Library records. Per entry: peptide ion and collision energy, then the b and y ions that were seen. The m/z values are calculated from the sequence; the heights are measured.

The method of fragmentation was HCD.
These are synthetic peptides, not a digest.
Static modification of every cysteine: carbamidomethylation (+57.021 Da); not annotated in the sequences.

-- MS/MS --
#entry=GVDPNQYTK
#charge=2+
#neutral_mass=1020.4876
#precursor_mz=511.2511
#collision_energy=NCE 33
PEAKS
147.1128=150 y1,
157.0972=450 b2,
248.1605=120 y2,
272.1241=160 b3,
375.6927=380 y6^2,
411.2238=160 y3,
433.2061=60 y7^2,
539.2824=140 y4,
653.3253=260 y5,
750.3781=999 y6,
865.4050=420 y7,
875.3893=10 b8

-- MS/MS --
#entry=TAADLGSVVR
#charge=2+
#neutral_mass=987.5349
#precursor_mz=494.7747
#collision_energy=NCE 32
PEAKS
173.0921=850 b2,
175.1190=149 y1,
244.1292=126 b3,
274.1874=46 y2,
315.7003=11 y6^2,
359.1561=172 b4,
373.2558=34 y3,
444.2509=23 y9^2,
460.2878=115 y4,
472.2402=23 b5,
517.3093=896 y5,
630.3933=678 y6,
745.4203=562 y7,
816.4574=999 y8,
887.4945=92 y9

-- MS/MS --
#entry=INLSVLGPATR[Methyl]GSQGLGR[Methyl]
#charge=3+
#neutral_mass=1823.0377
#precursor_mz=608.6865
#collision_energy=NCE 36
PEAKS
189.1346=110 y1,
228.1343=759 b2,
341.2183=90 b3,
416.2616=30 y4,
428.2504=40 b4,
429.7488=20 y8^2,
480.2727=20 y9^2,
527.3188=30 b5,
564.3176=300 y11^2,
592.8284=979 y12^2,
631.3522=20 y6,
640.8697=160 b13^2,
649.3704=999 y13^2,
688.3737=170 y7,
698.9046=390 y14^2,
733.4097=60 b15^2,
742.4206=989 y15^2,
789.9517=40 b16^2,
798.9626=559 y16^2,
855.9841=200 y17^2

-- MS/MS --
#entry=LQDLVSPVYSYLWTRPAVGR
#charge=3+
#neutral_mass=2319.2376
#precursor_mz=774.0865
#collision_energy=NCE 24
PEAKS
242.1499=250 b2,
357.1768=230 b3,
470.2609=120 b4,
569.3293=80 b5,
656.3614=30 b6,
734.8884=20 y12^2,
832.9490=390 y14^2,
876.4650=999 y15^2,
925.9992=519 y16^2,
982.5413=160 y17^2,
1040.0547=829 y18^2,
1104.0840=20 y19^2

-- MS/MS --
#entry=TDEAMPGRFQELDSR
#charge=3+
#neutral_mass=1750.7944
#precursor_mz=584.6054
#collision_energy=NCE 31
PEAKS
175.1190=30 y1,
217.0819=260 b2,
262.1510=410 y2,
346.1245=120 b3,
417.1616=130 b4,
490.2620=20 y4,
548.2021=10 b5,
554.2807=30 y9^2,
602.8071=999 y10^2,
619.3046=20 y5,
668.3273=300 y11^2,
703.8459=370 y12^2,
768.3672=370 y13^2,
825.8807=100 y14^2,
894.4316=20 y7

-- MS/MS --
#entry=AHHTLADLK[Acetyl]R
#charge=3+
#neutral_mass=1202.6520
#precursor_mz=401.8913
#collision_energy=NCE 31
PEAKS
173.5847=20 b3^2,
175.1190=340 y1,
209.1033=190 b2,
224.1086=100 b4^2,
229.6579=40 y3^2,
280.6506=90 b5^2,
287.1714=20 y4^2,
316.1692=50 b6^2,
345.2245=529 y2,
346.1622=320 b3,
373.6826=40 b7^2,
447.2099=400 b4,
458.3085=799 y3,
498.2853=30 y8^2,
560.2939=70 b5,
573.3355=999 y4,
631.3311=30 b6,
644.3726=889 y5,
746.3580=30 b7,
757.4567=70 y6,
858.5043=50 y7

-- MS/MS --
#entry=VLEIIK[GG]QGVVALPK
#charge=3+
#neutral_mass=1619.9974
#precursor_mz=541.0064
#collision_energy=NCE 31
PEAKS
147.1128=70 y1,
213.1598=669 b2,
244.1656=999 y2,
264.1812=20 y5^2,
342.2024=320 b3,
357.2496=150 y3,
405.7578=10 b6^2,
406.2554=20 y8^2,
428.2867=230 y4,
455.2864=140 b4,
498.2979=10 b8^2,
568.3705=70 b5,
583.8664=490 y10^2,
597.3663=40 b10^2,
626.4236=70 y6,
632.8848=10 b11^2,
640.4084=210 y11^2,
683.4450=559 y7,
704.9297=240 y12^2,
761.4718=140 y13^2,
811.5036=480 y8,
995.5884=20 b8,
1053.6415=220 y9,
1094.6569=10 b9,
1166.7256=110 y10,
1279.8097=30 y11

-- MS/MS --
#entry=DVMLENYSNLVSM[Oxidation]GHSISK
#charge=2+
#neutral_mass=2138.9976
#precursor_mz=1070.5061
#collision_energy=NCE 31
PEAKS
147.1128=40 y1,
215.1026=490 b2,
234.1448=320 y2,
346.1431=999 b3,
347.2289=50 y3,
434.2609=220 y4,
459.2272=320 b4,
571.3198=100 y5,
588.2698=190 b5,
628.3413=280 y6,
702.3127=80 b6,
775.3767=110 y7,
776.8749=100 y14^2,
841.3961=50 y15^2,
862.4088=659 y8,
865.3760=220 b7,
897.9382=100 y16^2,
961.4772=410 y9,
963.4584=100 y17^2,
1074.5612=190 y10,
1179.5350=150 b10,
1188.6041=200 y11,
1275.6361=380 y12,
1438.6995=130 y13,
1552.7424=180 y14,
1681.7850=40 y15